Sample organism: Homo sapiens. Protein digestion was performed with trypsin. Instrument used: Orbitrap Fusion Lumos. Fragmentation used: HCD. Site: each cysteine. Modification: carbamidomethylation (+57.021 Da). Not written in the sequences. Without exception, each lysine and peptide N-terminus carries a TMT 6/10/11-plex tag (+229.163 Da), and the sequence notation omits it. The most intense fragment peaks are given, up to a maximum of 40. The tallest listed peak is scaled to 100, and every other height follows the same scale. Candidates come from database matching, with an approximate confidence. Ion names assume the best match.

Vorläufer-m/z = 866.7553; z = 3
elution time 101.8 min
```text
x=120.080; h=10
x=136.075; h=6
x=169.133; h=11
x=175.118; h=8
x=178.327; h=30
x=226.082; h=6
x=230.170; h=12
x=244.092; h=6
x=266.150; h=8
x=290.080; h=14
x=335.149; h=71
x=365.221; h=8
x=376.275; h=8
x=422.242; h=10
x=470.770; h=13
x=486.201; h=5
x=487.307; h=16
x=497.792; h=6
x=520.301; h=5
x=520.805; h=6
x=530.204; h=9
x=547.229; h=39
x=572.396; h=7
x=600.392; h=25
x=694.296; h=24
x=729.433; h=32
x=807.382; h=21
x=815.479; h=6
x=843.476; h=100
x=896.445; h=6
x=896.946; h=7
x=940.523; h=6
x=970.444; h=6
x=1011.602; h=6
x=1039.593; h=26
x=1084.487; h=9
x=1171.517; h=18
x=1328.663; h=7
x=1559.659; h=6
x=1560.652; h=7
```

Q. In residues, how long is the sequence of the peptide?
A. The peptide is 20 residues long.

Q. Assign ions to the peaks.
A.
ion	m/z
y(1)	175.118
y(2)	335.149
y(4)	547.229
y(5)	694.296
y(6)	807.382
y(7)	970.444
y(8)	1084.487
y(9)	1171.517
y(12)	1559.659
b(3)	487.307
b(4)	600.392
b(5)	729.433
b(6)	843.476
b(7)	940.523
b(8)	1039.593
b(10)	1328.663
y(4)-NH3	530.204
a(4)	572.396
a(6)	815.479
a(8)	1011.602
int. EN-H2O	226.082
int. EN	244.092
int. CE	290.080
int. PVCE	486.201
immonium F	120.080
immonium Y	136.075
cleaved tag	230.170
y(12) isotope	1560.652

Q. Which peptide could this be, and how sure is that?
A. {"SLGIENPVCEVSNYLFPDCR": "confident, 99%"}

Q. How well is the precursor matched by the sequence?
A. A theoretical m/z of 866.7558 puts the error at -0.6 ppm.

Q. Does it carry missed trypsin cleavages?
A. Count: 0.